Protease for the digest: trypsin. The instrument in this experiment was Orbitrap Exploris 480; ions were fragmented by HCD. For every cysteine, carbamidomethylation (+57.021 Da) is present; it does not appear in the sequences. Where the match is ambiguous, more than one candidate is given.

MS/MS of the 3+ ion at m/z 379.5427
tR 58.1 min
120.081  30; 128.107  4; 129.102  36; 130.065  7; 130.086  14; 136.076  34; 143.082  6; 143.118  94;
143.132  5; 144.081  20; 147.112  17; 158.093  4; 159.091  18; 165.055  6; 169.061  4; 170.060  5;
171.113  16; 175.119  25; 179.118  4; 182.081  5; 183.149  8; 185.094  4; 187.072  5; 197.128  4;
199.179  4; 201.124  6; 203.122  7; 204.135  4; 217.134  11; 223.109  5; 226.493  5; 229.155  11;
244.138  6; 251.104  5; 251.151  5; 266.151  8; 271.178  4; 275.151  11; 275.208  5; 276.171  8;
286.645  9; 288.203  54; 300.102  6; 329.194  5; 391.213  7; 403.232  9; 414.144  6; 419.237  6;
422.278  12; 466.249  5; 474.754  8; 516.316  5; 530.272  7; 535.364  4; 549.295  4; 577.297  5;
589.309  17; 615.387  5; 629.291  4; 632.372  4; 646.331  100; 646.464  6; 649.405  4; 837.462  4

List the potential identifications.
1) GIEGMNIFKK, 99%

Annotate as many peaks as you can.
120.081 imm(F)
129.102 y1-H2O
130.086 y1-NH3
143.118 a2
147.112 y1
171.113 b2
275.208 y2
419.237 y7(2+)
422.278 y3
474.754 y8-H2O(2+)
535.364 y4
632.372 y5-NH3
649.405 y5
837.462 y7

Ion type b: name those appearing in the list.
b2.